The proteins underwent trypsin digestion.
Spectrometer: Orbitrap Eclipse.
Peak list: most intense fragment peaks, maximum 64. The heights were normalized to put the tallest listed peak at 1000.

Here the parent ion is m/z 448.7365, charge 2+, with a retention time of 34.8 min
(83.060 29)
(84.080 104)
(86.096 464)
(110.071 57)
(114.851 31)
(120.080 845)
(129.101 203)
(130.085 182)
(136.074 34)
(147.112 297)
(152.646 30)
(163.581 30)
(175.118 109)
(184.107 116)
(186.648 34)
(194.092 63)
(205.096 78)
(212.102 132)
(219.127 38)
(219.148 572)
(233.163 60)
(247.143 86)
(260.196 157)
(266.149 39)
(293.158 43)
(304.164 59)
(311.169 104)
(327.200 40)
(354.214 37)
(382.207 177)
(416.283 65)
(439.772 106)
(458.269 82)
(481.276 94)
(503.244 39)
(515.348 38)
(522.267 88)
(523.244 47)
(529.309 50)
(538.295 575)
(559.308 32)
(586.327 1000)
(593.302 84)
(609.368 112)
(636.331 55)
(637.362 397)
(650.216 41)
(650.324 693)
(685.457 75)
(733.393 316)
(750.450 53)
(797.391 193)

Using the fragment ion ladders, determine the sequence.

For precursor m/z 448.7365 and charge 2+: neutral mass 895.458 Da.

From the C-terminus, the y series, with water plus one proton (19.018) as its origin:
y1 175.118: +156.100 = R
y(n) 522.267: +347.149 = a gap, left open
y(n) 593.302: +71.035 = A
y(n) 650.324: +57.022 = G
y(n) 797.391: +147.067 = F
Subtracting the last y ion from MH+: 99.07 = V

The b-ion series, read from the N-terminus, with a start of 1.007 (one proton):
b2 247.143: +246.136 = a gap (could be F + V, in either order)
b3 304.164: +57.021 = G

Putting the steps together: VFGA<gap 347.149>R. This is not a full sequence.

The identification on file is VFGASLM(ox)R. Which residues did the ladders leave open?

347.149: SLM(ox), 347.151 by calculation
Total: 895.459 Da calculated, 895.458 Da from the precursor.

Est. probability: 0.99
Explained peaks: immonium L/I (86.096), immonium F (120.080), y1 (175.118), a2 (219.148), b2 (247.143), b3 (304.164), y4-CH4SO (458.269), y4 (522.267), y5-CH4SO (529.309), y6-CH4SO (586.327), y5 (593.302), y6 (650.324), y7-CH4SO (733.393), y7 (797.391)